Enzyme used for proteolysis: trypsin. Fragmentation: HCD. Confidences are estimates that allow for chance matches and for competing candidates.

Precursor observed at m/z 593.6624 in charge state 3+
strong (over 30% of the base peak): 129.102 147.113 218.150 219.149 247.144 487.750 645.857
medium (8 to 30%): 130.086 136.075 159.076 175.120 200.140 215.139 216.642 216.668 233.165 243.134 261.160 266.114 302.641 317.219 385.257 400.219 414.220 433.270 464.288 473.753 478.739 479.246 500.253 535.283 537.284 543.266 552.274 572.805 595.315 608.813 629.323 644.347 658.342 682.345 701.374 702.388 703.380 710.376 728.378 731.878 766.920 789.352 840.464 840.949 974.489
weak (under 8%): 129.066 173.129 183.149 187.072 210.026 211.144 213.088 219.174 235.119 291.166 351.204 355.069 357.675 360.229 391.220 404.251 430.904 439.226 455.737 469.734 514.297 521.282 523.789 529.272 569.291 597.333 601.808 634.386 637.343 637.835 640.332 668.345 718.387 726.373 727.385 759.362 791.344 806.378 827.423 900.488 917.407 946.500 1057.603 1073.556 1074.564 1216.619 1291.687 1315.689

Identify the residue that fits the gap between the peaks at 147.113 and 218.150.
The gap amounts to 71.037; the matching residue is alanine (A) at residue mass 71.037.

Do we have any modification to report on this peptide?
No, none.

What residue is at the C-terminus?
K = lysine.

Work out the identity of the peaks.
219.149 a2, 645.857 y11^2+, 247.144 b2, 129.102 y1-18, 147.113 y1, 218.150 y2, 130.086 y1-17, 766.920 y13^2+, 840.464 y14^2+, 710.376 y12^2+, 317.219 y3, 701.374 y12-18^2+, 658.342 b11^2+, 200.140 y2-18, 464.288 y4, 731.878 b12^2+, 601.808 b10^2+, 391.220 int PHR, 637.343 y11-17^2+, 634.386 y6, 900.488 y8, 1315.689 b11, 360.229 b3, 597.333 y10^2+

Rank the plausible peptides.
VFIEPHRHEGIFVAK
Estimated confidence: 99%

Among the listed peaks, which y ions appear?
y1, y2, y3, y4, y6, y8, y10, y11, y12, y13 and y14.

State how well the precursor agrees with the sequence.
The deviation from the calculated m/z of 593.6615 is +1.5 ppm.